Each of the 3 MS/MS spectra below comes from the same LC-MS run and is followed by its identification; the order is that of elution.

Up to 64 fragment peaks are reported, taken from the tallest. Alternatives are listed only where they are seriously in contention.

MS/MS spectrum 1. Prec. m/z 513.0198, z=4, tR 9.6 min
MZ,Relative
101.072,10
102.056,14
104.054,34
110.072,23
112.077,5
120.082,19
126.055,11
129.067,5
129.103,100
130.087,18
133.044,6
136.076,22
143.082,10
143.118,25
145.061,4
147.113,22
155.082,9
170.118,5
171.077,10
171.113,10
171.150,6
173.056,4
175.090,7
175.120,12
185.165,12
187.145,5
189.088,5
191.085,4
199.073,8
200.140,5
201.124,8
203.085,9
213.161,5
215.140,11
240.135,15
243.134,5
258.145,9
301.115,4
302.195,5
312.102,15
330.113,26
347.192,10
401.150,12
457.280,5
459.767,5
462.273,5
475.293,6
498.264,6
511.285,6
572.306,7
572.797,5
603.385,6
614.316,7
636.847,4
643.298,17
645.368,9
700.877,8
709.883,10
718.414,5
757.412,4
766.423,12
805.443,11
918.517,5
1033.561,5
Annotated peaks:
y1: 147.113
y3: 347.192
y4: 475.293
y5: 603.385
y5++: 302.195
y6: 718.414
y7: 805.443
y8: 918.517
y8++: 459.767
y9: 1033.561
y11++: 645.368
y12++: 709.883
y13++: 766.423
y13+++: 511.285
y1-H2O: 129.103
y1-NH3: 130.087
y2-H2O: 258.145
y4-H2O: 457.280
y10-H2O++: 572.306
y10-NH3++: 572.797
y11-NH3++: 636.847
y12-H2O++: 700.877
y13-H2O++: 757.412
b2-H2O: 199.073
b3-H2O: 330.113
b4-H2O: 401.150
a1: 102.056
a2: 189.088
imm. Q: 101.072
imm. M: 104.054
Peptide call: ESMAVLEKQDISDKKAEK
Estimated confidence: very strong, 99%
Chemical formula: C86H149N23O32S; Mass error: +2.0 ppm; From protein: Calcium-binding protein 39 (CAB39, Q9Y376); Position in protein: 21-38; Precursor neutral mass: 2048.050 Da

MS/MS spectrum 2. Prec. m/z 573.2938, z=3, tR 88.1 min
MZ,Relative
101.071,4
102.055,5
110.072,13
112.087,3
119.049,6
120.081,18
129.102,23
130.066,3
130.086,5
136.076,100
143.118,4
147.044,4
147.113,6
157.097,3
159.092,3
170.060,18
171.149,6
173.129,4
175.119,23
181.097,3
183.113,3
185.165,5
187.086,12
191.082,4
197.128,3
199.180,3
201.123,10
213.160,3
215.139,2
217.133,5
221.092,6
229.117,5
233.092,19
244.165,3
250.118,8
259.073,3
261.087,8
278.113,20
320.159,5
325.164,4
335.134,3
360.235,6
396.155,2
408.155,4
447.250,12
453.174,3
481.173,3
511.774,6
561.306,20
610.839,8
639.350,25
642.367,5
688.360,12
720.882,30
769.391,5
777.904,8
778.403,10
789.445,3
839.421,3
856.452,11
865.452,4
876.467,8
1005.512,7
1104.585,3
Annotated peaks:
y1: 175.119
y7++: 447.250
y8++: 511.774
y9++: 561.306
y10++: 610.839
y11++: 639.350
y12++: 720.882
y13++: 777.904
b2: 278.113
y5-NH3: 642.367
y7-NH3: 876.467
y8-NH3: 1005.512
y9-NH3: 1104.585
y13-NH3++: 769.391
b2-NH3: 261.087
b4-NH3: 481.173
a2: 250.118
internal GV-CO: 129.102
internal GV: 157.097
internal TV-CO: 173.129
internal TV-H2O: 183.113
internal TV: 201.123
internal YG: 221.092
internal VE: 229.117
internal YGV: 320.159
internal NYG: 335.134
imm. Q: 101.071
imm. E: 102.055
imm. R-NH3: 112.087
imm. F: 120.081
imm. Y: 136.076
y13++ isotope: 778.403
Peptide call: YNYGVVESFTVQRR
Estimated confidence: very strong, 99%
Chemical formula: C77H116N22O23; Mass error: +0.7 ppm; From protein: HLA class II histocompatibility antigen, DR beta 4 chain (HLA-DRB4, P13762); Position in protein: 110-123; Precursor neutral mass: 1716.860 Da

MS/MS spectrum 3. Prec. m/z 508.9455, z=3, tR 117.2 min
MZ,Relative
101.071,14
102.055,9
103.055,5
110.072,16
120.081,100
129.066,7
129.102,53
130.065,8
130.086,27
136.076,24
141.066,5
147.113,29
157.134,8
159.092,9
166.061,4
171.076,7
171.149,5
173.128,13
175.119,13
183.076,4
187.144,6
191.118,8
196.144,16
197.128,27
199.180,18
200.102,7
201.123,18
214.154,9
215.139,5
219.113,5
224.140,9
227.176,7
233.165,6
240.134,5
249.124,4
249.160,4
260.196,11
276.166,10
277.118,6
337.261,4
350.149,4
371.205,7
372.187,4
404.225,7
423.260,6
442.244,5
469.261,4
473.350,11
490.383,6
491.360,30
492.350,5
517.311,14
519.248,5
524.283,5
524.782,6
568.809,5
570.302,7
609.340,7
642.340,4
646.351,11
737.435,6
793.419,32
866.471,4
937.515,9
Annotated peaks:
y1: 147.113
y2: 260.196
y3: 423.260
y4: 609.340
y5: 737.435
y6: 866.471
y7: 937.515
y7++: 469.261
y9++: 568.809
y10++: 642.340
y1-H2O: 129.102
y1-NH3: 130.086
y8-H2O++: 524.283
y8-NH3++: 524.782
b2-H2O: 224.140
b3-H2O: 371.205
b4-H2O: 442.244
b5-H2O: 570.302
a1: 101.071
a2: 214.154
internal FA-CO: 191.118
internal AQ: 200.102
internal FA: 219.113
internal WY: 350.149
imm. E: 102.055
imm. F: 120.081
imm. Y: 136.076
imm. W: 159.092
Peptide call: QLFAQAEKWYLK
Estimated confidence: very strong, 99%
Chemical formula: C74H109N17O18; Mass error: +0.7 ppm; From protein: Leucine zipper transcription factor-like protein 1 (LZTFL1, Q9NQ48); Position in protein: 86-97; Precursor neutral mass: 1523.815 Da

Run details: The material is from Homo sapiens. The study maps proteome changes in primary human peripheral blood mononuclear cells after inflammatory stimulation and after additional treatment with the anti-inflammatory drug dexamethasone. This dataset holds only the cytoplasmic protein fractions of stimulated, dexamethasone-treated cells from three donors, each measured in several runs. Digestion was done with trypsin. Which fragmentation method? HCD.